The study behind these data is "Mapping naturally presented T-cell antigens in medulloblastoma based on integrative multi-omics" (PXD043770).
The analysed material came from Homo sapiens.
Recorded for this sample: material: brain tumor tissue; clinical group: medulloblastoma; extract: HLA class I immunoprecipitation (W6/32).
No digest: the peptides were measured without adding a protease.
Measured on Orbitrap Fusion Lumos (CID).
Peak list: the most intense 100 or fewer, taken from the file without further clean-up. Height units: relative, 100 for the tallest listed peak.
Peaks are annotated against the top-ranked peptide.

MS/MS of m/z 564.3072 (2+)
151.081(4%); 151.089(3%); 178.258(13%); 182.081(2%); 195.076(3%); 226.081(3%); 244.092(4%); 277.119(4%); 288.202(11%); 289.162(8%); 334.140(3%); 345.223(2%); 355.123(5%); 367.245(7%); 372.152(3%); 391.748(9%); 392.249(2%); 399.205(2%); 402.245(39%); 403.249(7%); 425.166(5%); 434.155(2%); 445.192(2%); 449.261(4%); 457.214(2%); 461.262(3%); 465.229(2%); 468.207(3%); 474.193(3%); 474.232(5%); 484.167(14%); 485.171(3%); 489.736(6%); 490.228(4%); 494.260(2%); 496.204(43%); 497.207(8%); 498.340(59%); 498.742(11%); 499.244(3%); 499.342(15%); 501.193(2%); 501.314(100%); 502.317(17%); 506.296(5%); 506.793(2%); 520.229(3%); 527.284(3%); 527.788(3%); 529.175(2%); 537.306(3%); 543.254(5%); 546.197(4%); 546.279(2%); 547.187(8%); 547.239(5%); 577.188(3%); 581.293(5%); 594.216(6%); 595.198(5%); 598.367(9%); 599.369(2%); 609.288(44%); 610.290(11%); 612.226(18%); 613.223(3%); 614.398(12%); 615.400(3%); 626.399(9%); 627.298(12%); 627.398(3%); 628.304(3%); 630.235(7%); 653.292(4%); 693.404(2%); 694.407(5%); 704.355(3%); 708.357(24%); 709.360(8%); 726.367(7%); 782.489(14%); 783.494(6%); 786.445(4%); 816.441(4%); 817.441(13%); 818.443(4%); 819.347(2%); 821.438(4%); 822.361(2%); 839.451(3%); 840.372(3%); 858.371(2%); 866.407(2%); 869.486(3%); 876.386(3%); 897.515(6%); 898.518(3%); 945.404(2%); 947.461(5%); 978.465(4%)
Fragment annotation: 289.162 [y(2)] | 391.748 [y(7)^2+] | 392.249 [y(7)^2+ iso1] | 402.245 [y(3)] | 403.249 [y(3) iso1] | 425.166 [b(4)-H2O] | 449.261 [y(8)^2+] | 496.204 [b(5)-H2O] | 497.207 [b(5)-H2O iso1] | 501.314 [y(4)] | 502.317 [y(4) iso1] | 609.288 [b(6)-H2O] | 610.290 [b(6)-H2O iso1] | 614.398 [y(5)] | 615.400 [y(5) iso1] | 627.298 [b(6)] | 628.304 [b(6) iso1] | 708.357 [b(7)-H2O] | 709.360 [b(7)-H2O iso1] | 726.367 [b(7)] | 782.489 [y(7)] | 783.494 [y(7) iso1] | 821.438 [b(8)-H2O] | 839.451 [b(8)] | 897.515 [y(8)] | 898.518 [y(8) iso1]
Assignment: ETDPAIVINR
Chance of being right: 0.99
Modified residues: none
Chemical formula: C48H82N14O17
Monoisotopic mass: 1126.5982 Da
Mass error: +1.4 ppm
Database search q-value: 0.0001
Source protein: Phosphopantothenate--cysteine ligase (PPCS, Q9HAB8)
Position in protein: 233-242
Protein's organism: Homo sapiens
Measured neutral mass: 1126.600 Da
Order taken from the database: E1-T2, P4-A5, N9-R10